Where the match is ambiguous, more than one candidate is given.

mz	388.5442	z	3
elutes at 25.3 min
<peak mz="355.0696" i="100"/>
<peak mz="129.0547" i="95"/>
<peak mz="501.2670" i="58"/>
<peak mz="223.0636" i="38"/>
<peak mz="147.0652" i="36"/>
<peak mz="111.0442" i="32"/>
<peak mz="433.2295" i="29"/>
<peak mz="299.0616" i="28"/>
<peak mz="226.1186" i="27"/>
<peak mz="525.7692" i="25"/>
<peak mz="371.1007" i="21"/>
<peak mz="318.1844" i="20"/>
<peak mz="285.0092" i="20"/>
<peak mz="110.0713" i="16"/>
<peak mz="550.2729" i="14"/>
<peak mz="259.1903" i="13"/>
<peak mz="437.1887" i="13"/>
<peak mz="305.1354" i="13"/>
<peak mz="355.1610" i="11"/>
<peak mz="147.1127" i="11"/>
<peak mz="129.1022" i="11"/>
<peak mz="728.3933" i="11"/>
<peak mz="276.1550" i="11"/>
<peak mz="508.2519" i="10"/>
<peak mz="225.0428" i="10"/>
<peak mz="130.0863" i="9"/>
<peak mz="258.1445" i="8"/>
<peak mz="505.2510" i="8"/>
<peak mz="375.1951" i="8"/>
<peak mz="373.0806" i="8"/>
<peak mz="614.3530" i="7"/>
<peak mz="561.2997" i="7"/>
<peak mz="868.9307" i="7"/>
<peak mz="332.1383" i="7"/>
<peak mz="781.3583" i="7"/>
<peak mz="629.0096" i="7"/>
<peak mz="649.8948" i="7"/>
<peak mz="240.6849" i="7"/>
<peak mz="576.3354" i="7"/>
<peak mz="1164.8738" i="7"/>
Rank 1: LGQHNIPQEK
Confidence: 99%
Modified residues: none
Chemical formula: C50H82N16O16
Precursor mass error: +1.1 ppm
Share of listed intensity explained: 30%
Backbone bonds with an ion: 7 of 9
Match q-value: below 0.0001
Source protein: Sulfatase N-terminal domain-containing protein (CHLRE_04g226050v5, A0A2K3DUM3)
Location: 286-295
Taxon: Chlamydomonas reinhardtii
Precursor neutral mass: 1162.611 Da
Residues the ladder does not order: G2-Q3, P7-Q8
Identified fragments:
mz,ion
147.1127,y1 +K
276.1550,y2 +E
501.2670,y4 +PQ
614.3530,y5 +I
728.3933,y6 +N
433.2295,y7^2 +H
525.7692,y9^2 +GQ
550.2729,b5
129.1022,y1-H2O
130.0863,y1-NH3
258.1445,y2-H2O
355.1610,internal PQE
437.1887,internal GQHN
110.0713,immonium H

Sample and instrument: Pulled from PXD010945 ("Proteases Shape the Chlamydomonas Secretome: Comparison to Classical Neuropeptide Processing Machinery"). The sample is from Chlamydomonas reinhardtii. Proteolysis was carried out with trypsin. Which instrument? Orbitrap Fusion.